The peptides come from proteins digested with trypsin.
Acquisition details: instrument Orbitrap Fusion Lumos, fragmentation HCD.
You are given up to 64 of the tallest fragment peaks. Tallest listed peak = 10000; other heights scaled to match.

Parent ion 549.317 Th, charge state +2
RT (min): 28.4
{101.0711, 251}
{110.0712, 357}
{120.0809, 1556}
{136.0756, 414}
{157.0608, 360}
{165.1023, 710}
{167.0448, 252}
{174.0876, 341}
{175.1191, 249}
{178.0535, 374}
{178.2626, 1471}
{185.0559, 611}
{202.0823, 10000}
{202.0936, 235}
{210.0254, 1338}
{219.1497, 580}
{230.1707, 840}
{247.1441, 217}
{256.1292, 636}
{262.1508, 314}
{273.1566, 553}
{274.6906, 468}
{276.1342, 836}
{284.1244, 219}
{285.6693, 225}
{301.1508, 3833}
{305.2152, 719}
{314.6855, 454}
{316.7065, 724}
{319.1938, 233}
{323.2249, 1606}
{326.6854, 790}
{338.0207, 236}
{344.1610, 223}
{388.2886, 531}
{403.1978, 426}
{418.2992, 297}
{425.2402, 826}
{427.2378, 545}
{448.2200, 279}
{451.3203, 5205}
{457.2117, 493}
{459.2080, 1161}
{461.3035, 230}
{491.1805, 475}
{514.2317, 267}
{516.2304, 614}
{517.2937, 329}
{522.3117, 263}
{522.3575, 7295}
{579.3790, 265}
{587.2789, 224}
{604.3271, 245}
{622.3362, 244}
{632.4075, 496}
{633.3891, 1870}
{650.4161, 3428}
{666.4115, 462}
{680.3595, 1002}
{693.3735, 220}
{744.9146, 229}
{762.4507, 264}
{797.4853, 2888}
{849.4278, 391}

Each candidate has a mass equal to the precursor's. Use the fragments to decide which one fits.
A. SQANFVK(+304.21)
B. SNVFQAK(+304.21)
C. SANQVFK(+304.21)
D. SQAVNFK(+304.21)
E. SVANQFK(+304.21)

SNVFQAK(+304.21), labeled B. Matched b and y ions: 1 for A, 7 for B, 1 for C, 1 for D and 1 for E.

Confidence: 98%
Annotation: b2 = 202.0823 | y2 = 522.3575 | y1 = 451.3203 | b3 = 301.1508 | y3 = 650.4161 | y4 = 797.4853 | y3-17 = 633.3891 | immonium F = 120.0809 | int FQ = 276.1342 | whole tag = 305.2152 | b2-17 = 185.0559 | int VF-28 = 219.1497 | a3 = 273.1566 | y3-18 = 632.4075 | a2 = 174.0876 | b4 = 448.2200 | immonium Q = 101.0711 | b3-17 = 284.1244 | int VF = 247.1441